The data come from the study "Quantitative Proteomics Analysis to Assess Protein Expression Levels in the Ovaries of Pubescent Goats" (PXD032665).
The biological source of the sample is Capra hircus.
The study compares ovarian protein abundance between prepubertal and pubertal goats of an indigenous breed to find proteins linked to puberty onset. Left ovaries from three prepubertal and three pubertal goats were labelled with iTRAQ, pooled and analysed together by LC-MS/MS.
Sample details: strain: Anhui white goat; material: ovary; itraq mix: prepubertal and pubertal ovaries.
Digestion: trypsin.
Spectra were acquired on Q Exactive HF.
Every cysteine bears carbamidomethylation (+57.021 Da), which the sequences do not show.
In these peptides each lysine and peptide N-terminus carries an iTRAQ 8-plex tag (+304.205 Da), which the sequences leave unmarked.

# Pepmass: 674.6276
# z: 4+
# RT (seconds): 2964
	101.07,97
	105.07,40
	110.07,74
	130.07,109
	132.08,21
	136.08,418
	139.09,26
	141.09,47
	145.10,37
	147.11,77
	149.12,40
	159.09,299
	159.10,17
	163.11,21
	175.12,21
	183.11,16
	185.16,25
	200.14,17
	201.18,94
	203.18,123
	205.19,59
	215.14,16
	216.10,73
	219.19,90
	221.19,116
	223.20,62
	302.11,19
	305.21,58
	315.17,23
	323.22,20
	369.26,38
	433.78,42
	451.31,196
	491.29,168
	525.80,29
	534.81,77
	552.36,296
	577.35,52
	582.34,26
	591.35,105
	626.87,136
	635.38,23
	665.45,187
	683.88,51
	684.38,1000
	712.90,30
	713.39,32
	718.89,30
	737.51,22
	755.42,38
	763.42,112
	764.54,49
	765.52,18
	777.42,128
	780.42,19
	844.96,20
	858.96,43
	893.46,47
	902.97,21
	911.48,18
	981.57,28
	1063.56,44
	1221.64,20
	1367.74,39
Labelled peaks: 451.31 is y1; 552.36 is y2; 665.45 is y3; 737.51 is b1; 369.26 is b1++; 433.78 is b2++; 981.57 is b3; 491.29 is b3++; 534.81 is b4++; 591.35 is b5++; 626.87 is b6++; 1367.74 is b7; 684.38 is b7++; 777.42 is b8++; 858.96 is b9++; 525.80 is b4-H2O++; 582.34 is b5-H2O++; 893.46 is b10-H2O++; 1063.56 is b13-H2O++; 216.10 is SQ internal; 315.17 is SQV internal; 101.07 is immonium Q; 136.08 is immonium Y; 159.09 is immonium W
Ranking:
- KEDSLADWYSQVITK 99%
Elemental formula: C101[13C]21H195N28[15N]3O36 | Error: -6.8 ppm | Cleavages seen: 12 of 14 | Protein match: Bifunctional glutamate/proline--tRNA ligase (EPRS1, A0A452FIH7) | Organism: Capra hircus | Measured neutral mass: 2694.481 Da | Residues the ladder does not order: S10-V12